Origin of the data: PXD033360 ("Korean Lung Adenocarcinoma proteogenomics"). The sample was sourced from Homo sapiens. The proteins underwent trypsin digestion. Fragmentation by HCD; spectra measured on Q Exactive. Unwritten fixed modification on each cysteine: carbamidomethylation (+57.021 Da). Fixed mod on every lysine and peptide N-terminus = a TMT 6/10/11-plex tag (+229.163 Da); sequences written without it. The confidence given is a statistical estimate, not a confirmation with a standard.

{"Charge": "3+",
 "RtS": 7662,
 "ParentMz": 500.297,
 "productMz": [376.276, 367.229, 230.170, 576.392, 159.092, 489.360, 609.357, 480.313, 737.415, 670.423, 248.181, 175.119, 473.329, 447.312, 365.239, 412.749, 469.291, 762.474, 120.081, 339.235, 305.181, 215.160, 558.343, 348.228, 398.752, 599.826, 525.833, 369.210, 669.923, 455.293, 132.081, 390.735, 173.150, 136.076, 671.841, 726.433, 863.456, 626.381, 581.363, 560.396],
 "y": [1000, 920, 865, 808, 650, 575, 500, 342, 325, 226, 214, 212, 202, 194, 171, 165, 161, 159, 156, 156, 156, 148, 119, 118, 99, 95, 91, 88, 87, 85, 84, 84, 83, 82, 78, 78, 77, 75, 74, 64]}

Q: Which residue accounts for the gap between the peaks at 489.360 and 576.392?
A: Taking the difference yields 87.032, in agreement with serine (S), residue mass 87.032.

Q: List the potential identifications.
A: HIEQWSLK
Match confidence: 99%

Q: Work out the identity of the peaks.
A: 376.276 is y1, 367.229 is b1, 230.170 is intact tag, 576.392 is y3, 159.092 is imm(W), 489.360 is y2, 609.357 is b3, 480.313 is b2, 737.415 is b4, 762.474 is y4, 339.235 is a1, 305.181 is b3^2+, 369.210 is b4^2+, 581.363 is a3

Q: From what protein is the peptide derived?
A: Spatacsin (SPG11, Q96JI7), residues 1717 to 1724.

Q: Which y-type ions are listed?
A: y1, y2, y3 and y4.